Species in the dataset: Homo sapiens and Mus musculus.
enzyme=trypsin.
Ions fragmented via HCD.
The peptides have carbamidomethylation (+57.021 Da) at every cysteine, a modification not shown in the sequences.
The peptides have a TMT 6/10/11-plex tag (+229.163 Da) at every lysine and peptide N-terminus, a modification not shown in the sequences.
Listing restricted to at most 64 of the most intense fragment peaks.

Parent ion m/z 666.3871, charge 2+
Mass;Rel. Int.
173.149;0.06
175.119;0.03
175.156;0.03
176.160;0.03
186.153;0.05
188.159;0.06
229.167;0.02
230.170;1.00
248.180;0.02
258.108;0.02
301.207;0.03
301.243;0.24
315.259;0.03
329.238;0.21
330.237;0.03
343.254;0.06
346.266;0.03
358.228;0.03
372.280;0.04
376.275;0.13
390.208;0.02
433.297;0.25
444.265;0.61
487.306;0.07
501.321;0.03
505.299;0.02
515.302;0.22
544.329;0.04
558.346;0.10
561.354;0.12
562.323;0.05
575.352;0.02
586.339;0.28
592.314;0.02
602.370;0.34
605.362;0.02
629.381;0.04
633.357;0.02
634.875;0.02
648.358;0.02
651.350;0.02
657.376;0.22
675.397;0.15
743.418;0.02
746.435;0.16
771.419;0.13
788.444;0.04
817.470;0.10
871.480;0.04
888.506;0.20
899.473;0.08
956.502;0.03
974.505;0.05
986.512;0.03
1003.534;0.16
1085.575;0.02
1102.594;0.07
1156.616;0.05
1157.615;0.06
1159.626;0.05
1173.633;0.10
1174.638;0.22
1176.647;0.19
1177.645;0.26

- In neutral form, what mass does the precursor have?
  (m/z − 1.00728) × 2 = 1330.760 Da.

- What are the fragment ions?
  [(376.275, "y1"), (433.297, "y2"), (561.354, "y3"), (675.397, "y4"), (746.435, "y5"), (817.470, "y6"), (888.506, "y7"), (1003.534, "y8"), (329.238, "b1"), (444.265, "b2"), (515.302, "b3"), (586.339, "b4"), (657.376, "b5"), (771.419, "b6"), (899.473, "b7"), (956.502, "b8"), (544.329, "y3-NH3"), (871.480, "y7-NH3"), (986.512, "y8-NH3"), (301.243, "a1"), (487.306, "a3"), (558.346, "a4"), (629.381, "a5"), (258.108, "internal DAA"), (230.170, "tag ion")]

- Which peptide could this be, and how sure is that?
  VDAAANQGK
Confidence: 99%
Lower-ranked matches: n/a

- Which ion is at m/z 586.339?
  Ion: b4. m/z: 586.339. Corresponds to the first 4 residues (VDAA), charge 1+.

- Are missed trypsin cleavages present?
  No, none.

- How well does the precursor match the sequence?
  Calc. m/z 666.3878, error -1.1 ppm.